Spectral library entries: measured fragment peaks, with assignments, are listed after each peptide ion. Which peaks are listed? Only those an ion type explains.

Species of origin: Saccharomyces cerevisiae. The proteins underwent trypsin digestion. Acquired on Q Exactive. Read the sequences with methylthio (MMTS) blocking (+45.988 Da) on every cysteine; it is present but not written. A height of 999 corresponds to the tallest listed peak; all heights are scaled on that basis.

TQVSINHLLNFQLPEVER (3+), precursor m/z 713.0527
- mz:175.118 ab:100 <y1>
- mz:212.103 ab:51 <b2-H2O>
- mz:228.135 ab:67 <int. QV>
- mz:230.113 ab:766 <b2>
- mz:315.164 ab:61 <y5^2+>
- mz:403.228 ab:73 <y3>
- mz:625.323 ab:75 <b6-H2O>
- mz:629.323 ab:999 <y5>
- mz:742.403 ab:345 <y6>
- mz:870.466 ab:272 <y7>
- mz:1017.531 ab:95 <y8>
- mz:1131.576 ab:173 <y9>
- mz:1244.660 ab:224 <y10>
- mz:1357.742 ab:78 <y11>
Probability correct: 99%

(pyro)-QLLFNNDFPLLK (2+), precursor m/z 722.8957
- mz:120.081 ab:999 <imm. F>
- mz:129.102 ab:218 <y1-H2O>
- mz:130.086 ab:58 <y1-NH3>
- mz:147.112 ab:170 <y1>
- mz:211.144 ab:55 <int. PL>
- mz:233.163 ab:52 <int. LF-CO>
- mz:260.196 ab:168 <y2>
- mz:261.158 ab:34 <int. LF>
- mz:262.119 ab:63 <int. FN>
- mz:338.206 ab:160 <b3>
- mz:358.214 ab:40 <int. FPL>
- mz:470.334 ab:465 <y4>
- mz:491.185 ab:37 <int. FNND>
- mz:617.403 ab:187 <y5>
- mz:846.463 ab:141 <y7>
- mz:943.485 ab:114 <y8-NH3>
- mz:960.511 ab:175 <y8>
Probability correct: 99%

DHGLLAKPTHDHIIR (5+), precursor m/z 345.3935
- mz:158.091 ab:136 <y1-NH3>
- mz:175.119 ab:360 <y1>
- mz:225.097 ab:110 <a2>
- mz:253.092 ab:788 <b2>
- mz:269.676 ab:87 <y4^2+>
- mz:288.202 ab:435 <y2>
- mz:292.103 ab:194 <b3-H2O>
- mz:310.113 ab:999 <b3>
- mz:395.203 ab:238 <a4>
- mz:395.719 ab:399 <y6^2+>
- mz:401.285 ab:228 <y3>
- mz:405.187 ab:76 <b4-H2O>
- mz:423.197 ab:428 <b4>
- mz:446.244 ab:190 <y7^2+>
- mz:485.762 ab:144 <y8-H2O^2+>
- mz:494.768 ab:688 <y8^2+>
- mz:536.282 ab:77 <b5>
- mz:538.344 ab:415 <y4>
- mz:653.370 ab:328 <y5>
- mz:790.427 ab:201 <y6>
- mz:891.480 ab:84 <y7>
Probability correct: 99%

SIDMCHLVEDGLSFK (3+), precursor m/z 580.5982
- mz:120.080 ab:294 <imm. F>
- mz:129.102 ab:213 <y1-H2O>
- mz:130.085 ab:40 <y1-NH3>
- mz:147.112 ab:64 <y1>
- mz:173.128 ab:999 <a2>
- mz:185.164 ab:120 <int. LV-CO>
- mz:201.123 ab:159 <b2>
- mz:213.159 ab:35 <int. LV>
- mz:235.107 ab:43 <int. SF>
- mz:287.064 ab:38 <int. CH>
- mz:381.211 ab:37 <y3>
- mz:533.128 ab:120 <int. DMCH>
- mz:551.317 ab:67 <y5>
- mz:666.347 ab:40 <y6>
- mz:770.337 ab:38 <y13^2+>
- mz:795.382 ab:128 <y7>
- mz:894.450 ab:168 <y8>
- mz:1007.535 ab:158 <y9>
Probability correct: 99%